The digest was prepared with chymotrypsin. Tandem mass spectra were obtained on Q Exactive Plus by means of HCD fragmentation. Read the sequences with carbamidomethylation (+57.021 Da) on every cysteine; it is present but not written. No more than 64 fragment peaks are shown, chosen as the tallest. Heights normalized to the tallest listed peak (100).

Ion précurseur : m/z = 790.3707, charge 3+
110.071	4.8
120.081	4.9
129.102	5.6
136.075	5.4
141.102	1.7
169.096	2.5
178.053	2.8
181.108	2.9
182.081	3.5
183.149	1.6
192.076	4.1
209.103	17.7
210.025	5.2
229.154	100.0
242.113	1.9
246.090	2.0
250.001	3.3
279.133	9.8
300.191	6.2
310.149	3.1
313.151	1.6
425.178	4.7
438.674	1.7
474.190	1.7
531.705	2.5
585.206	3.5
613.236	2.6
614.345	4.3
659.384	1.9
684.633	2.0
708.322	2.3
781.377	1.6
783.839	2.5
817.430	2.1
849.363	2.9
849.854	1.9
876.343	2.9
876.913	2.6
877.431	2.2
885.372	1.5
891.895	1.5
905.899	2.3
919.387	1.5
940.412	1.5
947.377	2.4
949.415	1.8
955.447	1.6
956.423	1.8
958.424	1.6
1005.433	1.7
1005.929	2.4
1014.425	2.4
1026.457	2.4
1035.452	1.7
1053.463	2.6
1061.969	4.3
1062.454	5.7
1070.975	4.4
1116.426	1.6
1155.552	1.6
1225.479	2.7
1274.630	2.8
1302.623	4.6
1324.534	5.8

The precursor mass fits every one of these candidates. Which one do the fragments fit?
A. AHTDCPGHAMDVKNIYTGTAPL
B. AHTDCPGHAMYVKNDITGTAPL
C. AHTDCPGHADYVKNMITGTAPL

C, sequence AHTDCPGHADYVKNMITGTAPL.

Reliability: firm, 99%
Assignments: immonium H at 110.071, immonium Y at 136.075, internal-AP-CO at 141.102, internal-AP at 169.096, a_2 at 181.108, b_2 at 209.103, y_2 at 229.154, internal-NM at 246.090, y_3 at 300.191, b_3 at 310.149, b_4 at 425.178, b_8^2 at 438.674, b_9^2 at 474.190, b_10^2 at 531.705, b_5 at 585.206, b_11^2 at 613.236, b_14^2 at 783.839, b_15^2 at 849.363, b_8 at 876.343, b_16^2 at 905.899, a_9 at 919.387, b_9 at 947.377, b_17^2 at 956.423, b_19-H2O^2 at 1026.457, b_19^2 at 1035.452, b_20-H2O^2 at 1061.969, b_20-NH3^2 at 1062.454, b_20^2 at 1070.975, b_11 at 1225.479, b_12 at 1324.534